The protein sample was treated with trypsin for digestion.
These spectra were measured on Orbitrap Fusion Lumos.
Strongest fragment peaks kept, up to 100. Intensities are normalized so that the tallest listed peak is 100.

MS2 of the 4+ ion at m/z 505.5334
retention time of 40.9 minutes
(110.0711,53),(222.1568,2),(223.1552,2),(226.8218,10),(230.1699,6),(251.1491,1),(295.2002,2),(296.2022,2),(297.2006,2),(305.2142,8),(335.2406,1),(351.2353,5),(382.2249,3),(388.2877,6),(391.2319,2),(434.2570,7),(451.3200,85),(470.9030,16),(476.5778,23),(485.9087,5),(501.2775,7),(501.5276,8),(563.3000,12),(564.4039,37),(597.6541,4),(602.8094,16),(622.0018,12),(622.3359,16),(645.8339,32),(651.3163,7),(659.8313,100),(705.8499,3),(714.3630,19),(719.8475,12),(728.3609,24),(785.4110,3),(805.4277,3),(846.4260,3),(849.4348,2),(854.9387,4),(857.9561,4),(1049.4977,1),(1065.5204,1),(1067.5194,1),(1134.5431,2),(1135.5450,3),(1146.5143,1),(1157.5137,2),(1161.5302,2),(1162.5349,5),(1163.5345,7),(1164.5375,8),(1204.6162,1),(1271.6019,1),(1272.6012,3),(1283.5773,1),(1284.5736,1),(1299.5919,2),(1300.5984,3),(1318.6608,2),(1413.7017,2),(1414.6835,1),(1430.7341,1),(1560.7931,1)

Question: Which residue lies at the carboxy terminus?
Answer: That is lysine (K).

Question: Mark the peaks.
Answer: [(451.32, "y1"), (564.40, "y2"), (351.24, "y3^2"), (434.26, "b1"), (563.30, "b2"), (805.43, "b4"), (1204.62, "b7"), (602.81, "b7^2"), (1318.66, "b8"), (659.83, "b8^2"), (728.36, "b9^2"), (485.91, "b9^3"), (651.32, "b8-NH3^2"), (719.85, "b9-NH3^2"), (501.28, "parent-NH3^4"), (223.16, "int HL-CO"), (251.15, "int HL"), (110.07, "imm(H)"), (305.21, "intact tag"), (501.53, "parent-NH3^4 13C")]

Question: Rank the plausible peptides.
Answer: [+304.2071]-EELERENNHLK[+304.2071]
Confidence: 0.99

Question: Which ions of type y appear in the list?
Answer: y1, y2 and y3.

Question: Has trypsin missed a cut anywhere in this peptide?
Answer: 1: after R5.